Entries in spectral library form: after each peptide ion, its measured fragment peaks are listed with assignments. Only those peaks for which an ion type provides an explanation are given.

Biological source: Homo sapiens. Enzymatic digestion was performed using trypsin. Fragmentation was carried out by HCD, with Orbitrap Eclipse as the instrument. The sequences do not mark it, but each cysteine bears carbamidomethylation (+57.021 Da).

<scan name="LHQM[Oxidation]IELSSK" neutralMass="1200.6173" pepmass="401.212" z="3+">
<masses>129.102 130.086 147.112 216.135 234.145 251.150 321.177 379.209 434.256 526.240 545.292 563.299</masses>
<heights>0.83 0.53 1.00 0.14 0.58 0.36 0.40 0.40 0.47 0.67 0.34 0.26</heights>
<label>"y(1)-H2O+" "y(1)-NH3+" "y(1)+" "y(2)-H2O+" "y(2)+" "b(2)+" "y(3)+" "b(3)+" "y(4)+" "b(4)+" "y(5)-H2O+" "y(5)+"</label>
</scan>
Probability: 0.99